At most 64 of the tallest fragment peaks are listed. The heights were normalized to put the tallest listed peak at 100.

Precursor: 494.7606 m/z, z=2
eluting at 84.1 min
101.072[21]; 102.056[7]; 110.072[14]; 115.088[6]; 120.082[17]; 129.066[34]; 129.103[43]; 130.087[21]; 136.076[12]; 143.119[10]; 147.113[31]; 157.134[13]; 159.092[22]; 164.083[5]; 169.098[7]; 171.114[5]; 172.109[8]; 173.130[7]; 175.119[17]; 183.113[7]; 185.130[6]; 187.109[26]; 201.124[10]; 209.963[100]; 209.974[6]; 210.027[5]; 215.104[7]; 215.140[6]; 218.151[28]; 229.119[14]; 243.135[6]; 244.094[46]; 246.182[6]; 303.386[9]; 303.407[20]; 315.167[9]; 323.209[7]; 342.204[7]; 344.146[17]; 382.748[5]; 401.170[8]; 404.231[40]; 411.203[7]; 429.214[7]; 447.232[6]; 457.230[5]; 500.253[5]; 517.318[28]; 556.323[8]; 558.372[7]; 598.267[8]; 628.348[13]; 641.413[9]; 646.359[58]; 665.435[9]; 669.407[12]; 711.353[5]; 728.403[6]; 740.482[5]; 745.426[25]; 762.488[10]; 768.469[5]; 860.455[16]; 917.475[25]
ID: AGDVEIWAK
ID confidence: secure
Could also be: none in contention
PTMs: none; Monoisotopic mass: 987.5025 Da; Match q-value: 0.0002; Protein's organism: Drosophila melanogaster; Measured neutral mass: 987.507 Da; Order not shown by the fragments: none
Identified fragments: 646.359: y(5), 244.094: b(3), 129.103: y(1)-H2O, 404.231: y(3), 129.066: b(2), 147.113: y(1), 218.151: y(2), 517.318: y(4), 187.109: DV-CO internal, 917.475: y(8), 745.426: y(6), 159.092: Imm-W, 130.087: y(1)-NH3, 101.072: a(2), 344.146: DVE internal, 860.455: y(7), 229.119: VE internal, 628.348: y(5)-H2O, 201.124: y(2)-NH3, 315.167: y(5)-NH3(2+), 401.170: GDVE internal, 102.056: Imm-E, 429.214: EIW internal, 342.204: VEI internal, 411.203: EIW-H2O internal, 215.104: DV internal, 728.403: y(6)-NH3, 243.135: EI internal, 215.140: EI-CO internal, 457.230: DVEI internal, 500.253: EIWA internal

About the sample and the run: Species of origin: Drosophila melanogaster. Proteins were digested with trypsin. Fragmentation: HCD.